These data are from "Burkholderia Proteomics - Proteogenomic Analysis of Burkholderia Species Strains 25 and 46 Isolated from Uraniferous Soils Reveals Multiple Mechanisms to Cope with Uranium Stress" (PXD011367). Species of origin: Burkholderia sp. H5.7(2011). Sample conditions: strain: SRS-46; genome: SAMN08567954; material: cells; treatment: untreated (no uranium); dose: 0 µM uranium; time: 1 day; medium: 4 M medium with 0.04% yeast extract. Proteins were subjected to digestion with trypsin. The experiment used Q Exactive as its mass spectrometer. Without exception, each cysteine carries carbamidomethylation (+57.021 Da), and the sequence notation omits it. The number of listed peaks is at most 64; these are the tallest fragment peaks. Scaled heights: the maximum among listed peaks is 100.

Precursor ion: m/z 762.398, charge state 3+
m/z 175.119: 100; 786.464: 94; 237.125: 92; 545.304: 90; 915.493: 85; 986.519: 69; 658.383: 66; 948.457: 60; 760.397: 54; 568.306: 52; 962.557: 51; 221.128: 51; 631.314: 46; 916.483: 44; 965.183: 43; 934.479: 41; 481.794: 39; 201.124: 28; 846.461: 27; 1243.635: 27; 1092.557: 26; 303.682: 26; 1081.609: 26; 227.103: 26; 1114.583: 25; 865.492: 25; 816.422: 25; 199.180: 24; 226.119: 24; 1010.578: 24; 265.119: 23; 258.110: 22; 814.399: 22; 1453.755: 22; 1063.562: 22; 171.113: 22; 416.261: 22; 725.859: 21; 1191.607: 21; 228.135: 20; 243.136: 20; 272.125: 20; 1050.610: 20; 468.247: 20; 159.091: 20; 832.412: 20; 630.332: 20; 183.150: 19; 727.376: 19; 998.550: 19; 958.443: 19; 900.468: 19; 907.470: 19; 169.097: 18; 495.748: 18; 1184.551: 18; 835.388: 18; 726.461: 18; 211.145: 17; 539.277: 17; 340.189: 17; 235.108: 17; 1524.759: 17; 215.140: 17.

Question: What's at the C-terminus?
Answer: It is arginine (R).

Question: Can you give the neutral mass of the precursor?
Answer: 2284.172 Da. Working: subtract the proton mass 1.00728 from the m/z, then multiply by 3.

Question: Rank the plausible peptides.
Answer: TYPSLAQAPIEQAEQLEQLR (99%)

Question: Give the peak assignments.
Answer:
- 175.119: y1
- 237.125: a2
- 265.119: b2
- 416.261: y3
- 468.247: internal-PIEQ
- 545.304: y4
- 568.306: internal-PSLAQA
- 658.383: y5
- 727.376: y12++
- 814.399: b8-H2O
- 832.412: b8
- 915.493: y7
- 986.519: y8
- 1092.557: y19++
- 1114.583: y9
- 1243.635: y10
- 1453.755: y12